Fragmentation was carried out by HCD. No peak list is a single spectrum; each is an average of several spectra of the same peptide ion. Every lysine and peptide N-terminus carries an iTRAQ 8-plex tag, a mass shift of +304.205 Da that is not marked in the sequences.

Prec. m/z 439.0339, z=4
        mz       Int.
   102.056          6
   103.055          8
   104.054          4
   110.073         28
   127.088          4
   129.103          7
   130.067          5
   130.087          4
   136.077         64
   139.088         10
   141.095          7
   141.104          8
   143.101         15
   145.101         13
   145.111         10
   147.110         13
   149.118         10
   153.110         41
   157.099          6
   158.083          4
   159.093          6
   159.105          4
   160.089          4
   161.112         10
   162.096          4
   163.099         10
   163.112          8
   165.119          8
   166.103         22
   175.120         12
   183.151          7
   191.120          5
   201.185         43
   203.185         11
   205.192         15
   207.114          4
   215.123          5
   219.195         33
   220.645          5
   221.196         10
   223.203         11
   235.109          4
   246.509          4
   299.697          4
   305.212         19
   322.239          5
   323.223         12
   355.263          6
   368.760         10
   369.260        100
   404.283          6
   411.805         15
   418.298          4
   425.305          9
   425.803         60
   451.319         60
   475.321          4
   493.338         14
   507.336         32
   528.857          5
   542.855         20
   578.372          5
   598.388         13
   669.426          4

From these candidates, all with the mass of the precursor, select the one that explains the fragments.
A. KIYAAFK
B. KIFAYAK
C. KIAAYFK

Best fit: A

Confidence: secure
Labelled peaks: 136.077 = Y immonium; 299.697 = y2^2+; 305.212 = intact tag; 369.260 = b1^2+; 425.803 = b2^2+; 451.319 = y1; 507.336 = b3^2+; 542.855 = b4^2+; 578.372 = b5^2+; 598.388 = y2; 669.426 = y3